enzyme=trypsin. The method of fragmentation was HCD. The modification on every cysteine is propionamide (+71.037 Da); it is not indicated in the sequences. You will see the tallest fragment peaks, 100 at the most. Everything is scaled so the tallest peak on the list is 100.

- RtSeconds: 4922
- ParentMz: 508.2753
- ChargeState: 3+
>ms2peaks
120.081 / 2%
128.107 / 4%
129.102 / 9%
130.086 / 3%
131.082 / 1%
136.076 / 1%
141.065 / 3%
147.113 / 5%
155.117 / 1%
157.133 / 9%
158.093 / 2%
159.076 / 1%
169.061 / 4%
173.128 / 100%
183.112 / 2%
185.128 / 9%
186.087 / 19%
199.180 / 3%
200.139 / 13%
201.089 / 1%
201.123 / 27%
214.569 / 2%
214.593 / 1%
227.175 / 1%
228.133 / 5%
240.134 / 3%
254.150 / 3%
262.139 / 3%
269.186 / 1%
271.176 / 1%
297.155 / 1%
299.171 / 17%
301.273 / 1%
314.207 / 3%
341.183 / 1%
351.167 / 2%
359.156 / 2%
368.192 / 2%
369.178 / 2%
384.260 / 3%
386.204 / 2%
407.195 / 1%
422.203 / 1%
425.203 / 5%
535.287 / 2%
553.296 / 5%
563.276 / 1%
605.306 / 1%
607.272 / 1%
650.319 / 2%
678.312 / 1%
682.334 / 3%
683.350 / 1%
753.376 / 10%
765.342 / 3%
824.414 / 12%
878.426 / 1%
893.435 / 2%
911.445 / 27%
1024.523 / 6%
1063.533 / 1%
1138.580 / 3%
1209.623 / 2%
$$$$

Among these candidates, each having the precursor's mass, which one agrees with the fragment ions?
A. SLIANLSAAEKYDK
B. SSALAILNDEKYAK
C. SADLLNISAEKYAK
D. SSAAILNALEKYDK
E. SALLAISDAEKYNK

SLIANLSAAEKYDK, option A.

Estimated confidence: very strong, 99%
Assignments:
y(1)-H2O: 129.102
y(1)-NH3: 130.086
internal SA-CO: 131.082
Y immonium: 136.076
internal SA-H2O: 141.065
y(1): 147.113
internal IA-CO: 157.133
internal AN-CO: 158.093
internal SA: 159.076
a(2): 173.128
b(2)-H2O: 183.112
internal IA: 185.128
internal AN: 186.087
internal LI-CO: 199.180
internal NL-CO: 200.139
b(2): 201.123
internal LI: 227.175
internal NL: 228.133
y(2): 262.139
internal IAN: 299.171
b(3): 314.207
internal SAAE: 359.156
y(6)-H2O 2+: 368.192
internal ANLS: 386.204
y(3)-H2O: 407.195
y(3): 425.203
y(4)-H2O: 535.287
y(4): 553.296
y(11) 2+: 605.306
y(5): 682.334
y(6): 753.376
y(7): 824.414
y(8)-H2O: 893.435
y(8): 911.445
y(9): 1024.523
y(10): 1138.580
y(11): 1209.623